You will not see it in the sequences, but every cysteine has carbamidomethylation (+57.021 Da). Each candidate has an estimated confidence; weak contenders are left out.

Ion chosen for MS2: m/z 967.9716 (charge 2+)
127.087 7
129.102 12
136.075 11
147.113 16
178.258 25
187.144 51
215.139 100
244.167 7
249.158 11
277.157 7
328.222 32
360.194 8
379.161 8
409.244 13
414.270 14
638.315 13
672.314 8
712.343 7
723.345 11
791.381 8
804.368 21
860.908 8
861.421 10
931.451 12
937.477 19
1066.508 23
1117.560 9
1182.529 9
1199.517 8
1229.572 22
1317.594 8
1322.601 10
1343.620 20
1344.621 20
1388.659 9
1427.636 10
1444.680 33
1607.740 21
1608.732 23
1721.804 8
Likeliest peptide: TLIYTNYENGKNDYVK
Confidence in the match: very likely
Modifications: none
Elemental formula: C87H131N21O29
Precursor mass error: -7.0 ppm
Intensity explained: 75%
Cleavages seen: 10 of 15
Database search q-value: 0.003
Measured neutral mass: 1933.929 Da
Termini: one end was not made by the enzyme
Residues whose order the peaks leave open: T1-L2, N9-K11, N12-D13, Y14-V15
Annotation: 147.113 [y1] | 409.244 [y3] | 638.315 [y5] | 937.477 [y8] | 1066.508 [y9] | 1229.572 [y10] | 1343.620 [y11] | 672.314 [y11^2+] | 1444.680 [y12] | 1607.740 [y13] | 804.368 [y13^2+] | 860.908 [y14^2+] | 215.139 [b2] | 328.222 [b3] | 129.102 [y1-H2O] | 1427.636 [y12-NH3] | 187.144 [a2] | 249.158 [internal IY-CO] | 277.157 [internal IY] | 379.161 [internal YTN] | 136.075 [Imm-Y] | 1344.621 [y11 isotope] | 1608.732 [y13 isotope]

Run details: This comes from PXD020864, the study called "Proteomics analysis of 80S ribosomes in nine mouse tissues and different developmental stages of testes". Sample from Mus musculus. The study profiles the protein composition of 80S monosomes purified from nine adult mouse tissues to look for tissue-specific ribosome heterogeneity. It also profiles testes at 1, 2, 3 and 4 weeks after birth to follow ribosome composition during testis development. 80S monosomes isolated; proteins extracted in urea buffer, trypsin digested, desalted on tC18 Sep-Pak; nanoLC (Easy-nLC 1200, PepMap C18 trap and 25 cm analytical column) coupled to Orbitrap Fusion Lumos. Experimental condition: material: liver; time: adult; extract: 80S ribosome (monosome) proteins. Digestion: trypsin. Spectra were acquired by HCD fragmentation; the instrument was Orbitrap Fusion Lumos.